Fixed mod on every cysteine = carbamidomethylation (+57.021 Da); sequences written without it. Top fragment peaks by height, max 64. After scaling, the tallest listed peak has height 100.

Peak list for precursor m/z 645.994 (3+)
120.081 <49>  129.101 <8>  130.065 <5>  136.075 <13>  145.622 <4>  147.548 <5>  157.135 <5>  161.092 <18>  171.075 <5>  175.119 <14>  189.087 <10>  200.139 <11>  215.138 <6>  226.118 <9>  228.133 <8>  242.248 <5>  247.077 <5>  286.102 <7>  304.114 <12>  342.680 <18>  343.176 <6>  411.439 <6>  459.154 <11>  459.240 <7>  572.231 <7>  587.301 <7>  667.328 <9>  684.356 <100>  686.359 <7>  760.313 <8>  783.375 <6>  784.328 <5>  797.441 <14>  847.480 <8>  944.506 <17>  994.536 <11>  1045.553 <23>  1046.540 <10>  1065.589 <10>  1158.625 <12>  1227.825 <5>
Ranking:
1. TSDMETILTFIPQFHR | 99%
Mods: none; Molecular formula: C87H134N22O26S; Monoisotopic mass: 1934.9560 Da; Bonds covered: 10 of 15; Protein: Multimerin-1 (MMRN1, Q13201); Position in protein: 766-781; Observed mass: 1934.960 Da; Cleavage: one end was not made by the enzyme
Peak labels:
Imm-F: 120.081
a2: 161.092
b2-H2O: 171.075
y1: 175.119
b2: 189.087
int(TI): 215.138
int(PQ): 226.118
b3-H2O: 286.102
b3: 304.114
y5++: 342.680
y3: 459.240
y4: 587.301
y5-NH3: 667.328
y5: 684.356
b7-H2O: 760.313
y6: 797.441
y7: 944.506
y8: 1045.553
y9: 1158.625

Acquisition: The biological material was derived from Homo sapiens. Conditioned media (48 h supplement-free culture or L-PRF), 3 kDa ultrafiltration, BCA assay, 10 µg protein trypsin digested; 0.5 µg peptides on Ultimate 3000 nano-LC with Orbitrap Exploris 480, label-free quantitation. The protease here was trypsin. For these spectra the fragmentation method was HCD.